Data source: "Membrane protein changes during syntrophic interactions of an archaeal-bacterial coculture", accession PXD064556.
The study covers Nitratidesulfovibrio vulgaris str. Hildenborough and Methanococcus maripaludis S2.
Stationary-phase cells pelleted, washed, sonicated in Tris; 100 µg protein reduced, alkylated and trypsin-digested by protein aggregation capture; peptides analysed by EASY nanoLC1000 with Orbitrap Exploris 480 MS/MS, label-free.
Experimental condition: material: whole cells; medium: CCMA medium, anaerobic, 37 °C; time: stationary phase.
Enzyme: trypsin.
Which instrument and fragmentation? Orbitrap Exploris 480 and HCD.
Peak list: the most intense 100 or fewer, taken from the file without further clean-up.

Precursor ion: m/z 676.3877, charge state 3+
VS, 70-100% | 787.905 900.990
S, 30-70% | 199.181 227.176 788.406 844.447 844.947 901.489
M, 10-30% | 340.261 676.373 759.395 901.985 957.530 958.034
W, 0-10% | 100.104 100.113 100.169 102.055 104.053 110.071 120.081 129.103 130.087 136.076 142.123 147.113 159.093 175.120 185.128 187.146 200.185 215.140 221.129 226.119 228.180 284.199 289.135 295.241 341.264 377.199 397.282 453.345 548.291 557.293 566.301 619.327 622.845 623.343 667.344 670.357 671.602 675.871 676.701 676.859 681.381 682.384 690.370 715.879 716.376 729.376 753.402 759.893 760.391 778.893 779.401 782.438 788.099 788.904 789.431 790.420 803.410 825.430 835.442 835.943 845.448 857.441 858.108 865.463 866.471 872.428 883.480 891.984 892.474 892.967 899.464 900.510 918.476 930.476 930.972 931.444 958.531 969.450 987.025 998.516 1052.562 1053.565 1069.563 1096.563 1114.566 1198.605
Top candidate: ILLLGSGELGREVALEAMR, very high, 99%
Modifications: none
Formula: C88H155N25O27S
Precursor error: +8.3 ppm
Order not shown by the fragments: G7-E8, G10-R11, L15-E16, A17-M18
What each peak is: 787.905: y15²⁺, 900.990: y17²⁺, 844.447: y16²⁺, 901.489: y17²⁺ iso1, 788.406: y15²⁺ iso1, 844.947: y16²⁺ iso1, 227.176: b2, 199.181: a2, 901.985: y17²⁺ iso2, 957.530: y18²⁺, 340.261: b3, 958.034: y18²⁺ iso1, 759.395: y14²⁺, 845.448: y16²⁺ iso2, 788.904: y15²⁺ iso2, 715.879: y13²⁺, 759.893: y14²⁺ iso1, 175.120: y1, 716.376: y13²⁺ iso1, 622.845: y11²⁺, 228.180: b2 iso1, 377.199: y3, 958.531: y18²⁺ iso2, 778.893: y15-H2O²⁺, 690.370: y6, 200.185: a2 iso1, 779.401: y15-H2O²⁺ iso1, 892.474: y17-NH3²⁺, 341.264: b3 iso1, 835.943: y16-H2O²⁺ iso1, 835.442: y16-H2O²⁺, 619.327: y5, 918.476: y8, 891.984: y17-H2O²⁺, 566.301: y10²⁺, 623.343: y11²⁺ iso1, 1114.566: y10-NH3, 284.199: int(LLG), 789.431: y7, 397.282: int(LLLG), 760.391: y14²⁺ iso2, 185.128: int(AL), 104.053: imm M, 557.293: y10-H2O²⁺, 102.055: imm E, 453.345: b4, 289.135: y2-NH3